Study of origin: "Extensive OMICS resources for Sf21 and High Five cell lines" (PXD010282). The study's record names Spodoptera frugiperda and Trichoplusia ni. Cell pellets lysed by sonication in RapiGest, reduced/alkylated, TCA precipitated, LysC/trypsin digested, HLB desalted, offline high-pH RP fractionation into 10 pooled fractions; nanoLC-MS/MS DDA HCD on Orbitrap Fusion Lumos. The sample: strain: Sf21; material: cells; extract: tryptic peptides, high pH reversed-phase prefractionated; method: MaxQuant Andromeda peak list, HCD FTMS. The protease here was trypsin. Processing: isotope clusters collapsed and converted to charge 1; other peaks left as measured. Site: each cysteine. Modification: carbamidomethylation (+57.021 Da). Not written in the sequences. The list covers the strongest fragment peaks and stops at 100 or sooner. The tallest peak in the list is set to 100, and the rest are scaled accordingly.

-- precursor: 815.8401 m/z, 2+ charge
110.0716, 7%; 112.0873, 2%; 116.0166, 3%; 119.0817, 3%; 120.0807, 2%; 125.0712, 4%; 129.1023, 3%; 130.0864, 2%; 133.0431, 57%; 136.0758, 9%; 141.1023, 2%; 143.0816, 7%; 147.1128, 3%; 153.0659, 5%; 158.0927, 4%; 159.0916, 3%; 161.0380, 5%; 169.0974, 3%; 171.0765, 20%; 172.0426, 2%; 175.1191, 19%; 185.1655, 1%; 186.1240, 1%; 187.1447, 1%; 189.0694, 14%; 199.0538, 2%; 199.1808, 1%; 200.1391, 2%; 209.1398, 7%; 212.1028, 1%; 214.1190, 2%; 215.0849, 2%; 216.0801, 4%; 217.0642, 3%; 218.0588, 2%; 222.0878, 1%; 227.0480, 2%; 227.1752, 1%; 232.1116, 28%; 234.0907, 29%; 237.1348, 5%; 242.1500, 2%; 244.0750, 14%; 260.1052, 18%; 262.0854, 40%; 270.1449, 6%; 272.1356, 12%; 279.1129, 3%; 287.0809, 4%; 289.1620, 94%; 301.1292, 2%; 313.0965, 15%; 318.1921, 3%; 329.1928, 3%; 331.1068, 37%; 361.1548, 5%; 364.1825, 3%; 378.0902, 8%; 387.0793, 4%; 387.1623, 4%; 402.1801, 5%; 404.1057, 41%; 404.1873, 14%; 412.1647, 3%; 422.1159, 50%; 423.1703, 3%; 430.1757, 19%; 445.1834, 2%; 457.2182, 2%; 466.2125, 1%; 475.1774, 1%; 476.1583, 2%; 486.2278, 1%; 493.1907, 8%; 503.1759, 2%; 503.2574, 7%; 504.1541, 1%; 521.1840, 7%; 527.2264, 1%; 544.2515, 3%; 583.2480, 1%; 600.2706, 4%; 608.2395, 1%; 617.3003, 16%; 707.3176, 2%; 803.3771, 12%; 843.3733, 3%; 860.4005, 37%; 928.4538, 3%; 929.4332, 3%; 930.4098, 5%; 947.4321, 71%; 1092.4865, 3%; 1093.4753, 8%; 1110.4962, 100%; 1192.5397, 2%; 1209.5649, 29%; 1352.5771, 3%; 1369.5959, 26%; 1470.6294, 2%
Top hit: CTCVYSGWNVDNR
Conf.: very high
Explained intensity: 76%; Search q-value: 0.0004
Ion assignments: 175.1191 y1; 289.1620 y2; 404.1873 y3; 503.2574 y4; 617.3003 y5; 803.3771 y6; 860.4005 y7; 947.4321 y8; 1110.4962 y9; 1209.5649 y10; 1369.5959 y11; 1470.6294 y12; 262.0854 b2; 422.1159 b3; 521.1840 b4; 158.0927 y1-NH3; 272.1356 y2-NH3; 387.1623 y3-NH3; 486.2278 y4-NH3; 600.2706 y5-NH3; 843.3733 y7-NH3; 930.4098 y8-NH3; 1092.4865 y9-H2O; 1093.4753 y9-NH3; 1192.5397 y10-NH3; 1352.5771 y11-NH3; 244.0750 b2-H2O; 404.1057 b3-H2O; 503.1759 b4-H2O; 133.0431 a1; 234.0907 a2; 493.1907 a4; 186.1240 int. NV-CO; 214.1190 int. NV; 232.1116 int. CV-CO; 260.1052 int. CV; 301.1292 int. WN; 361.1548 int. TCV; 423.1703 int. CVY; 445.1834 int. SGWN; 457.2182 int. GWNV; 112.0873 R-NH3 immonium; 136.0758 Y immonium; 159.0916 W immonium